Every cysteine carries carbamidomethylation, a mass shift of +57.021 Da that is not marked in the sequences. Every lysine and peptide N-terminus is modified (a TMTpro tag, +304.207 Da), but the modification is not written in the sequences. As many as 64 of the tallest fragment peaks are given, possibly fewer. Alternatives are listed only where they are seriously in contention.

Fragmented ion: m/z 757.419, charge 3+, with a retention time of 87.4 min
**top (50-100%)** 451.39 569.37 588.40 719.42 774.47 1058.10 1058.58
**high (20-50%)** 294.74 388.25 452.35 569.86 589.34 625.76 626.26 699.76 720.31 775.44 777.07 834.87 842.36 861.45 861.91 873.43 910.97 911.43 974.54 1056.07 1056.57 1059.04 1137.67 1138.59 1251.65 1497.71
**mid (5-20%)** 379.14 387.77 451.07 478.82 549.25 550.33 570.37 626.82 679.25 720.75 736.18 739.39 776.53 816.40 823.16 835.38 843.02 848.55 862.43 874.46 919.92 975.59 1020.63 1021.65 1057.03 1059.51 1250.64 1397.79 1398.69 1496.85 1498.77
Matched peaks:
- y1 +K, 451.39
- y2 +H, 588.40
- y2(2+), 294.74
- y3 +W, 774.47
- y3(2+), 387.77
- y4 +V, 873.43
- y5 +F, 1020.63
- y12(2+), 861.91
- b2 +ED, 549.25
- b4 +GL, 719.42
- b5 +P, 816.40
- b7 +TG, 974.54
- b8 +Y, 1137.67
- b8(2+), 569.37
- b9 +L, 1250.64
- b9(2+), 626.26
- b10 +F, 1397.79
- b11 +V, 1496.85
- b13(2+) +WH, 910.97
- b7-H2O(2+), 478.82
- y1 isotope, 452.35
- y2 isotope, 589.34
- b4 isotope, 720.31
- y3 isotope, 775.44
- y4 isotope, 874.46
- b7 isotope, 975.59
Rank 1: EDGLPTGYLFVWHK
Estimated probability: 99%
Runners-up: none
PTMs: only the fixed ones
Molecular formula: C96[13C]14H162N20[15N]4O27
Calculated monoisotopic mass: 2269.2392 Da
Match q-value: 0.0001
Species: Homo sapiens
Observed mass: 2269.235 Da
Residues the ladder does not order: E1-D2, G3-L4, T6-G7

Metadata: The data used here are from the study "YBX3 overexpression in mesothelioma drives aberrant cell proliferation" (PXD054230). The material is from Homo sapiens. Recorded for this sample: material: cultured cells; mixed conditions: mesothelioma patient-derived cell lines 7T, 8T, 13T and healthy primary control cells. Digestion of the proteins employed trypsin. Instrument = Orbitrap Fusion Lumos; fragmentation = CID. Low-resolution MS/MS; allow 0.5 m/z on fragment masses.